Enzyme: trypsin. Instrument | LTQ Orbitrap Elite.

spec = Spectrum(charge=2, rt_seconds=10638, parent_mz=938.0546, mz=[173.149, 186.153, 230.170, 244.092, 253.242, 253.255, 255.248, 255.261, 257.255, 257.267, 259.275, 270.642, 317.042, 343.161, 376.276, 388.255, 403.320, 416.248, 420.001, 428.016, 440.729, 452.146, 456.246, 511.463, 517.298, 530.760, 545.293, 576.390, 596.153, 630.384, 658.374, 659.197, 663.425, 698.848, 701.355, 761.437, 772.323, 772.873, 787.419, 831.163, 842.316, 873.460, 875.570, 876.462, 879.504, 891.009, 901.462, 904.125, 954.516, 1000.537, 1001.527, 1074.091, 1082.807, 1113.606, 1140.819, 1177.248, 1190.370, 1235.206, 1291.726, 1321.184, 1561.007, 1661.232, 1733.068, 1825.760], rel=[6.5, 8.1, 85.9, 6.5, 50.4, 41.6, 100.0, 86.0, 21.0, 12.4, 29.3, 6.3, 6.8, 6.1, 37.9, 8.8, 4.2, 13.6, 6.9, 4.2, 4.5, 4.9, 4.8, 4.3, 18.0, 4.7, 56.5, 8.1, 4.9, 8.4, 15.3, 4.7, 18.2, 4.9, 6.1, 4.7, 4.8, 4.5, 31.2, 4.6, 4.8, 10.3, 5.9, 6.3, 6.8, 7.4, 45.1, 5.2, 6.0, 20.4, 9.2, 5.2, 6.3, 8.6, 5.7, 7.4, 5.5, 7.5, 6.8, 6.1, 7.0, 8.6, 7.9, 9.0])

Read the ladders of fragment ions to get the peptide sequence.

The neutral mass calculated from the precursor m/z 938.0546 and charge 2+ is 1874.095 Da.

y series | from C-terminus | start H2O + H+ (19.018):
y1 376.276: +357.258 = K(+229.16)
y3 576.390: +200.114 = a gap (could be L/I + S, or T + V, in either order)
y4 663.425: +87.035 = S
y6 875.570: +212.145 = a gap (could be L/I + V, in either order)
Whole peptide (MH+) minus the last y ion: 999.53 = an unassigned stretch

Series: b; read from: N-terminus; start: a proton (1.007):
b1 416.248: +415.241 = W with the terminal +229.16
b2 545.293: +129.045 = E
b3 658.374: +113.081 = L/I
b4 787.419: +129.045 = E
b5 901.462: +114.043 = N
b6 1000.537: +99.075 = V
b7 1113.606: +113.069 = L/I

Between the cleavages of b 1113.606 and y 663.425, by the precursor mass: 99.08 = V

Combined: [TMT6plex]-WELENVLVS(200.114 Da)K[TMT6plex]. These steps give only the mass of each gap. Leu and Ile weigh the same, so both are written L.

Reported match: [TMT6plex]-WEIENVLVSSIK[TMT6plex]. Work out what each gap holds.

SI weighs 200.116, for the gap of 200.114.
The peptide's calculated mass is 1874.092 Da.

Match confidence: very high
Assigned peaks:
230.170,intact tag
545.293,b2
901.462,b5
376.276,y1
787.419,b4
1000.537,b6
663.425,y4
517.298,a2
658.374,b3
416.248,b1
388.255,a1
1113.606,b7
630.384,a3
576.390,y3
343.161,internal ENV
875.570,y6
456.246,internal IENV